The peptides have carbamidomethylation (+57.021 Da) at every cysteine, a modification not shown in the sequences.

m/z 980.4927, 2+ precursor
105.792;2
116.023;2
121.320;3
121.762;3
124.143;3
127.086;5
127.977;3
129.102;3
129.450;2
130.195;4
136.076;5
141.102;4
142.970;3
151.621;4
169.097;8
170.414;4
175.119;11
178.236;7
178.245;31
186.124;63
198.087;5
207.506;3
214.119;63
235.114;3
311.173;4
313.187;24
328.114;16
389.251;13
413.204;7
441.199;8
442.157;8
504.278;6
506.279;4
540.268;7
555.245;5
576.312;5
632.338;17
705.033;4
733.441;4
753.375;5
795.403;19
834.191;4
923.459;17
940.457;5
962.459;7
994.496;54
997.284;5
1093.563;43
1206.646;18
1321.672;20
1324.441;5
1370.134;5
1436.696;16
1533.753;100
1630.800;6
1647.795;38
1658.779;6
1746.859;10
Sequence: NVVNPDDIVAQYGADTLR
Reliability: almost certain, 99%
PTMs: none
Formula: C84H134N24O30
Theoretical neutral mass: 1958.9698 Da
Mass error: +0.5 ppm
Intensity explained: 76%
Bond coverage: 14 of 17
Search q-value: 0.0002
Termini: one end was not made by the enzyme
Stretches of unproven order: N1-V2, G13-A14, T16-L17
Assigned peaks:
105.792;2 n/a
116.023;2 n/a
121.320;3 n/a
121.762;3 n/a
124.143;3 n/a
127.086;5 n/a
127.977;3 n/a
129.102;3 n/a
129.450;2 n/a
130.195;4 n/a
136.076;5 imm(Y)
141.102;4 n/a
142.970;3 n/a
151.621;4 n/a
169.097;8 n/a
170.414;4 n/a
175.119;11 y1
178.236;7 n/a
178.245;31 n/a
186.124;63 a2
198.087;5 n/a
207.506;3 n/a
214.119;63 b2
235.114;3 n/a
311.173;4 internal VNP
313.187;24 b3
328.114;16 internal PDD
389.251;13 y3
413.204;7 n/a
441.199;8 internal PDDI
442.157;8 internal NPDD
504.278;6 y4
506.279;4 n/a
540.268;7 internal PDDIV
555.245;5 n/a
576.312;5 n/a
632.338;17 y6
705.033;4 n/a
733.441;4 n/a
753.375;5 n/a
795.403;19 y7
834.191;4 n/a
923.459;17 y8
940.457;5 n/a
962.459;7 n/a
994.496;54 y9
997.284;5 n/a
1093.563;43 y10
1206.646;18 y11
1321.672;20 y12
1324.441;5 n/a
1370.134;5 n/a
1436.696;16 y13
1533.753;100 y14
1630.800;6 n/a
1647.795;38 y15
1658.779;6 n/a
1746.859;10 y16

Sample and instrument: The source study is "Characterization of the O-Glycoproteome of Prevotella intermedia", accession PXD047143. Organism(s): Prevotella intermedia ATCC 25611 = DSM 20706. The sample: strain: ATCC 25611. Protease for the digest: trypsin. Fragmentation by HCD; spectra measured on Orbitrap Fusion Lumos.